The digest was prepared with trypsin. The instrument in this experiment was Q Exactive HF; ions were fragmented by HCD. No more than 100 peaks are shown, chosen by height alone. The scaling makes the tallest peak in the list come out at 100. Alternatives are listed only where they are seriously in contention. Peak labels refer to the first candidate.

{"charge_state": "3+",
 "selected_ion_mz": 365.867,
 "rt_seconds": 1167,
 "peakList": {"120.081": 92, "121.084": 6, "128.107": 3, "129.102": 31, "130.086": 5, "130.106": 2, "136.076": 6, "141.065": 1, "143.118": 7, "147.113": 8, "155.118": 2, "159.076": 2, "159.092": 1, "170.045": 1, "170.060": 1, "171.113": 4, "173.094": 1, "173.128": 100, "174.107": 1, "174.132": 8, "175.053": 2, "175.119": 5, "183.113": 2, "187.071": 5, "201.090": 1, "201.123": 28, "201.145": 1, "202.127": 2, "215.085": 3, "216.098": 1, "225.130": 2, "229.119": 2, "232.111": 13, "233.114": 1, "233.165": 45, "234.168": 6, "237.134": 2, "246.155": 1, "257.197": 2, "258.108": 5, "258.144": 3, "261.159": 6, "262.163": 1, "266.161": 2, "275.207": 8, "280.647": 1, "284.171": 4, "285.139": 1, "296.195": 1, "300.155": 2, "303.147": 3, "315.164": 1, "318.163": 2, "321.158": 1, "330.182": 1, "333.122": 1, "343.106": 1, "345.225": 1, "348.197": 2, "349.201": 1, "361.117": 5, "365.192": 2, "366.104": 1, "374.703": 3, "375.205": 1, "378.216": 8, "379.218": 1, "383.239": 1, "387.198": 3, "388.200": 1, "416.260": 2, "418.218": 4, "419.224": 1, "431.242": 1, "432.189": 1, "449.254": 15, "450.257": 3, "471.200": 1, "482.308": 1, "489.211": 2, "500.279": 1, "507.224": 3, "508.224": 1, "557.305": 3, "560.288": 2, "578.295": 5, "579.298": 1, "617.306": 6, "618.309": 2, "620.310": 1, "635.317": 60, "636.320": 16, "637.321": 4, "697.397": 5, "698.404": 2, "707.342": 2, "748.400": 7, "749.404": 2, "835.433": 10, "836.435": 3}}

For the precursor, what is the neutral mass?
That works out to 1094.579 Da: (m/z − 1.00728) × 3.

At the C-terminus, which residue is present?
The residue is lysine (K).

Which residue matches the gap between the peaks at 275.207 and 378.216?
The two peaks differ by 103.009; this matches cysteine (C), residue mass 103.009.

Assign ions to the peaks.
{"120.081": "imm(F)", "121.084": "imm(F) 13C", "129.102": "y1-H2O", "130.086": "y1-NH3", "130.106": "y1-H2O 13C", "143.118": "internal-LG-CO", "147.113": "y1", "159.076": "internal-GE-CO", "171.113": "internal-LG", "173.128": "internal-IS-CO", "174.132": "internal-IS-CO 13C", "175.053": "internal-AC", "183.113": "internal-IS-H2O", "187.071": "internal-GE", "201.123": "internal-IS", "202.127": "internal-IS 13C", "225.130": "y4++", "232.111": "internal-CK", "233.114": "internal-CK 13C", "233.165": "a2", "234.168": "a2 13C", "257.197": "y2-H2O", "258.108": "internal-GEA", "258.144": "internal-SLG", "261.159": "b2", "262.163": "b2 13C", "275.207": "y2", "280.647": "y5-H2O++", "300.155": "internal-LGE", "303.147": "internal-ACK", "318.163": "y6++", "330.182": "b3-H2O", "361.117": "internal-GEAC", "374.703": "y7++", "375.205": "y7++ 13C", "378.216": "y3", "379.218": "y3 13C", "418.218": "y8++", "431.242": "y4-H2O", "432.189": "internal-EACK", "449.254": "y4", "450.257": "y4 13C", "560.288": "y5-H2O", "578.295": "y5", "579.298": "y5 13C", "617.306": "y6-H2O", "618.309": "y6-H2O 13C", "635.317": "y6", "636.320": "y6 13C", "637.321": "y6 13C2", "748.400": "y7", "749.404": "y7 13C", "835.433": "y8", "836.435": "y8 13C"}

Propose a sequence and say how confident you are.
* FISLGEACKK - 0.99